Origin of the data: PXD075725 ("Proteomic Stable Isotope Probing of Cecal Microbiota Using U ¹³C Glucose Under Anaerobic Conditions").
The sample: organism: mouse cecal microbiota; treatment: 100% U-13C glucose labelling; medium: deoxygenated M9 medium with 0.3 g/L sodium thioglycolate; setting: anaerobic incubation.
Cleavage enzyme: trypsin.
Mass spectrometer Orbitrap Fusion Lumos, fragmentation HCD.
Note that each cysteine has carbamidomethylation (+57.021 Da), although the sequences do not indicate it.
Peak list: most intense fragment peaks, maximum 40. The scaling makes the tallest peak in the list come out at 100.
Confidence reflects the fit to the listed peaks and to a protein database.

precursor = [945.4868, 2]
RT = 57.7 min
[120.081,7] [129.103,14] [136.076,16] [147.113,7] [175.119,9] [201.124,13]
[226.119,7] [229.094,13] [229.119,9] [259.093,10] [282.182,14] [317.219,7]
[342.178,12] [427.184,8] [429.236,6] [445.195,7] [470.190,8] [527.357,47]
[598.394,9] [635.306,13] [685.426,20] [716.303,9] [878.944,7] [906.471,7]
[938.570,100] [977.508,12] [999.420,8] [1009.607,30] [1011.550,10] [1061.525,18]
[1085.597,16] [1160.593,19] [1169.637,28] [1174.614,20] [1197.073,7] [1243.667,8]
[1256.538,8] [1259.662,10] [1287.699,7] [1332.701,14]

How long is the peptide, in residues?
Length: 18 residues.

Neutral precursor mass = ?
Using (m/z − 1.00728) × 2, the mass is 1888.959 Da.

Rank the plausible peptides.
LSVEEYCAPGVSAPLGIK
Certainty: very strong

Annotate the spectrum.
y1-H2O	129.103
immonium Y	136.076
y1	147.113
b2	201.124
internal-APG	226.119
internal-VE	229.119
internal-EE	259.093
b3-H2O	282.182
y3	317.219
b4	429.236
internal-SVEE	445.195
y5	527.357
y6	598.394
y7	685.426
y10	938.570
y11	1009.607
y12	1169.637
y13	1332.701

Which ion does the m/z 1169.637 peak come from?
The signal at m/z 1169.637 corresponds to y12, namely the last 12 residues (CAPGVSAPLGIK), charge 1+.

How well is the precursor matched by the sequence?
The computed m/z is 945.4875; the error is therefore -0.7 ppm.